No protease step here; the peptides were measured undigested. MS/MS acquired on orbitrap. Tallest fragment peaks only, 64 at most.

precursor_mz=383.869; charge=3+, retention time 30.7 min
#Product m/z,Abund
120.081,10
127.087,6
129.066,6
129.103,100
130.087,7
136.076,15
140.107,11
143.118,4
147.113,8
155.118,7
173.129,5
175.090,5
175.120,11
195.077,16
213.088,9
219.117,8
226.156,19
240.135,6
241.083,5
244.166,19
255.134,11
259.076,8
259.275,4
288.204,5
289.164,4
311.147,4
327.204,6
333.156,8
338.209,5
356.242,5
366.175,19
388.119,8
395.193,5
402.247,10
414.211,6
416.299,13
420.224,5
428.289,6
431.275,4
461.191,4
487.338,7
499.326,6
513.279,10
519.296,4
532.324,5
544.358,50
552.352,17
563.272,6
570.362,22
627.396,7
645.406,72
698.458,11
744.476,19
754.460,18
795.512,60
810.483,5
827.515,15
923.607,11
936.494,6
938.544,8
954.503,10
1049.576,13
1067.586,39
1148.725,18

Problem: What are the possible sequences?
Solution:
  EEM[Oxidation]VTGAKRL, probability 99%

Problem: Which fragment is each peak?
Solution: 241.083 b2-H2O, 288.204 y2, 356.242 internal-AKR, 388.119 b3-H2O, 416.299 y3, 487.338 y4, 544.358 y5, 627.396 y6-H2O, 645.406 y6, 744.476 y7, 827.515 y8-CH4SO, 954.503 b9-CH4SO

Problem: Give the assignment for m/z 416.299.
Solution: Assignment for m/z 416.299: y3, i.e. the last 3 residues (KRL), charge 1+.

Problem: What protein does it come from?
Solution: E3 ubiquitin-protein ligase synoviolin (SYVN1, Q86TM6), residues 296 to 305.